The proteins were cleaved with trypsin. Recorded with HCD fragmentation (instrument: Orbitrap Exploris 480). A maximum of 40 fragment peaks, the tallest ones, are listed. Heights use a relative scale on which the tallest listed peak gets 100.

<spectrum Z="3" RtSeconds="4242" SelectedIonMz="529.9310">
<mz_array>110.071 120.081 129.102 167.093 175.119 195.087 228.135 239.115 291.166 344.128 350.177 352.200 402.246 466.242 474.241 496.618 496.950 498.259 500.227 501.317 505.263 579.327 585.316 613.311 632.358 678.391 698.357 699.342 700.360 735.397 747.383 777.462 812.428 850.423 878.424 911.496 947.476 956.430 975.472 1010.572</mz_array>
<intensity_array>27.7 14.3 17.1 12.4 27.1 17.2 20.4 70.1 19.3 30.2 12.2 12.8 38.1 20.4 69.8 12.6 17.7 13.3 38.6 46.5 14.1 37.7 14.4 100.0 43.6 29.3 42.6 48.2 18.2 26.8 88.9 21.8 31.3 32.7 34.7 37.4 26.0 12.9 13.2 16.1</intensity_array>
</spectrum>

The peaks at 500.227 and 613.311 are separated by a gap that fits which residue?
Gap 113.084: leucine or isoleucine (L/I), residue mass 113.084.

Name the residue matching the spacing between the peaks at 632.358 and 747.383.
The residue mass of aspartate (D) is 115.027, which matches the gap of 115.025.

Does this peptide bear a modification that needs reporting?
Nope.

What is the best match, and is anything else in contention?
THFNLPMDMVNLR
ID confidence: 99%

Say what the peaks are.
175.119 y1; 402.246 y3; 501.317 y4; 632.358 y5; 747.383 y6; 878.424 y7; 975.472 y8; 239.115 b2; 500.227 b4; 613.311 b5; 956.430 b8; 585.316 a5; 228.135 internal NL; 344.128 internal PMD; 110.071 H immonium; 120.081 F immonium

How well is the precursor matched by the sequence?
The theoretical m/z is 529.9305, which gives an error of +0.9 ppm.

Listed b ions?
b2, b4, b5 and b8.